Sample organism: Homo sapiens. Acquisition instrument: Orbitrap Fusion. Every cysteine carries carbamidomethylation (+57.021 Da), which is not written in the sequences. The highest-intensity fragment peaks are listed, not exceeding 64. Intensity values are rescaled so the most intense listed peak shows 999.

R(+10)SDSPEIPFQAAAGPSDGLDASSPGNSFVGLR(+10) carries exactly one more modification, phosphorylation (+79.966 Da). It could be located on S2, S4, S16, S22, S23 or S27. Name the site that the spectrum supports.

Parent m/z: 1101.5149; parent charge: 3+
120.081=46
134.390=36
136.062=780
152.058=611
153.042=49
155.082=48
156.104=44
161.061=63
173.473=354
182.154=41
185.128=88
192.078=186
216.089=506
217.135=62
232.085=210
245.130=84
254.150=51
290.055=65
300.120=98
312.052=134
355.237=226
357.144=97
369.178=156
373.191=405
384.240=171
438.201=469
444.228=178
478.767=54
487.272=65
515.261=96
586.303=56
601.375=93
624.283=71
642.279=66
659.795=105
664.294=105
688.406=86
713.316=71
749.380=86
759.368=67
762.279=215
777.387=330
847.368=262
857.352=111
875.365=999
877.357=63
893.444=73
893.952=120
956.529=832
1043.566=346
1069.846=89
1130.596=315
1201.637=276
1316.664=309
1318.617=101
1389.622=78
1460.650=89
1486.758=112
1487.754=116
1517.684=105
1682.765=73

Modified at S4: R(+10)SDS(ph)PEIPFQAAAGPSDGLDASSPGNSFVGLR(+10). Localization to S4 is in line with b2 at 254.150 and b3 at 369.178; localization to S2 is not. Compatible with b11^2 at 659.795, b6 at 762.279 and b7 at 875.365: S4. Not compatible: S16. Take b7 at 875.365, y11 at 1130.596 and y13 at 1316.664: this evidence fits S4 and not S22.

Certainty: 0.95
Labelled peaks: 120.08 is imm(F), 155.08 is int(GP), 185.13 is y1, 217.14 is int(PF-CO), 245.13 is int(PF), 254.15 is b2, 300.12 is int(PSD), 355.24 is y3, 357.14 is int(GPSD), 369.18 is b3, 373.19 is int(PFQ), 438.20 is b4-H3PO4, 444.23 is int(PFQA), 478.77 is y9^2, 515.26 is int(PFQAA), 586.30 is int(PFQAAA), 601.38 is y5, 624.28 is b10^2, 659.80 is b11^2, 664.29 is b6-H3PO4, 688.41 is y6, 762.28 is b6, 777.39 is b7-H3PO4, 847.37 is a7, 857.35 is b7-H2O, 875.37 is b7, 893.44 is y18^2, 893.95 is y18^2 isotope, 956.53 is y9, 1043.57 is y10, 1130.60 is y11, 1201.64 is y12, 1316.66 is y13, 1389.62 is b12, 1460.65 is b13, 1486.76 is y15, 1487.75 is y15 isotope, 1517.68 is b14